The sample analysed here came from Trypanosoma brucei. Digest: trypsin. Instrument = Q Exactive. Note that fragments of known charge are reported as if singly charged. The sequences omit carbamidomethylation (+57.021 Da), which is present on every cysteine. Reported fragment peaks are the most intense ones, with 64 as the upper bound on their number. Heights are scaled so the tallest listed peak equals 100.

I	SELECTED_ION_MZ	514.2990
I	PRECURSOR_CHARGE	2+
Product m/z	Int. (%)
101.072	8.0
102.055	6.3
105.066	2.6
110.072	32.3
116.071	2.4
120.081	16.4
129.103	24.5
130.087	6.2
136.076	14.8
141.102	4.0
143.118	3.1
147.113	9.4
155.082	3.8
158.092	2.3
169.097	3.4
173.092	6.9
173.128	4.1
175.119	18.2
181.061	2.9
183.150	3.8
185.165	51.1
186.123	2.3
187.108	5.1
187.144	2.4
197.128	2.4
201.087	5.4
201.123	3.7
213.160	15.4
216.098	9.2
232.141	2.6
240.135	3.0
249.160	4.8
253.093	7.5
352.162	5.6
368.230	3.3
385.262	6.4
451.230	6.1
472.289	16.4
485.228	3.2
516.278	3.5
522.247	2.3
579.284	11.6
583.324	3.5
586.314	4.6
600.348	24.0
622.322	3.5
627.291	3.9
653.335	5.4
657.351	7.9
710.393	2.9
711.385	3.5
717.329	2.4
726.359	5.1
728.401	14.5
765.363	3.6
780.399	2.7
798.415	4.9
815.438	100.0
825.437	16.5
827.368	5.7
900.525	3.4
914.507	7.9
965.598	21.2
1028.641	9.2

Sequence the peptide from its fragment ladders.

Charge 2+ and m/z 514.2990 put the neutral mass of the precursor at 1026.583 Da.

y fragments, read from the C-terminus, starting with one water and one proton (19.018):
y1 175.119: +156.101 = R
y 472.289: +297.170 = a gap that this step does not resolve
y 600.348: +128.059 = Q
y 728.401: +128.053 = Q
y 815.438: +87.037 = S
y 914.507: +99.069 = V
Taking the last y ion from MH+ leaves 113.08 = L/I

Result: LVSQQ(297.170 Da)R, incomplete where a mass is shown. Read L as L or I.

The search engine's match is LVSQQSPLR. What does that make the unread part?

SPL weighs 297.169, for the gap of 297.170.
Whole peptide: calculated 1026.582 Da, measured 1026.583.

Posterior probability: 99%
Marked peaks: 101.072 [imm. Q]; 158.092 [y1-NH3]; 169.097 [int. VS-H2O]; 175.119 [y1]; 185.165 [a2]; 187.108 [int. VS]; 213.160 [b2]; 216.098 [int. SQ]; 368.230 [y3-NH3]; 472.289 [y4]; 583.324 [y5-NH3]; 600.348 [y5]; 710.393 [y6-H2O]; 711.385 [y6-NH3]; 728.401 [y6]; 798.415 [y7-NH3]; 815.438 [y7]; 914.507 [y8]